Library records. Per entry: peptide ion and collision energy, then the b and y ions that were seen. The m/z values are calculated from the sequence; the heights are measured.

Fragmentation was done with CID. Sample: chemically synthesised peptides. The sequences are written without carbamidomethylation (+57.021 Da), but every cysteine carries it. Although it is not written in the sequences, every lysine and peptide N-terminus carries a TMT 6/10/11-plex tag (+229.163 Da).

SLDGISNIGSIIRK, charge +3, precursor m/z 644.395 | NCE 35
317.202 8 b1
376.276 17 y1
430.286 8 b2
451.803 4 y6++
508.345 6 y7++
545.313 71 b3
565.366 6 y8++
602.335 12 b4
608.882 8 y9++
665.424 4 y10++
693.935 100 y11++
715.419 13 b5
751.449 23 y12++
778.454 46 b13++
802.451 6 b6
807.991 19 y13++
845.577 2 y5
902.598 15 y6
916.494 15 b7
1029.578 4 b8
1216.757 2 y9
1399.799 2 b12

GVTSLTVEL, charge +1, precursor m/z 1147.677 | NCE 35
386.260 5 b2
487.308 9 b3
574.340 17 b4
687.424 32 b5
788.472 56 b6
887.540 57 b7
1016.583 100 b8

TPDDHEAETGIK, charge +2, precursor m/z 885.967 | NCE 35
331.218 17 b1
376.276 18 y1
462.717 1 b6++
489.360 4 y2
543.298 33 b3
546.381 12 y3
557.309 2 y8++
562.757 1 b8++
613.280 1 b9++
614.822 5 y9++
641.791 5 b10++
647.429 26 y4
658.325 100 b4
698.333 1 b11++
720.862 27 y11++
776.472 11 y5
795.383 7 b5
847.509 30 y6
924.426 12 b6
976.551 11 y7
995.463 5 b7
1113.610 94 y8
1124.506 10 b8
1225.553 2 b9
1228.637 32 y9
1282.575 3 b10
1343.664 2 y10
1395.659 9 b11
1440.717 32 y11

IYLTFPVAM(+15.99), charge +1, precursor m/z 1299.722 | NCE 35
433.212 4 y4
506.318 17 b2
580.280 5 y5
619.402 30 b3
681.328 2 y6
720.449 57 b4
867.518 100 b5
957.475 6 y8
964.570 5 b6
1063.639 40 b7
1134.676 91 b8

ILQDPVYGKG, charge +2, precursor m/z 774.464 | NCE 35
343.254 11 b1
433.297 2 y2
456.338 9 b2
490.319 9 y3
584.397 11 b3
603.340 1 y9++
653.382 9 y4
699.424 95 b4
736.948 8 b9++
752.450 2 y5
849.503 100 y6
895.545 4 b6
964.530 10 y7
1058.608 4 b7
1092.589 7 y8
1205.673 13 y9

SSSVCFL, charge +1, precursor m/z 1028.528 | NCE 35
317.202 8 b1
404.234 19 b2
439.201 1 y3
491.266 62 b3
590.335 67 b4
712.333 3 y6
750.365 100 b5
897.434 61 b6

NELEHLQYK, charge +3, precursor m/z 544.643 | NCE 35
376.276 13 y1
390.744 3 y4++
426.724 100 b5++
459.274 10 y5++
473.256 5 b2
483.266 32 b6++
580.337 2 y7++
586.340 3 b3
628.827 7 b8++
667.398 38 y3
715.382 29 b4
780.482 12 y4
852.441 12 b5
965.525 1 b6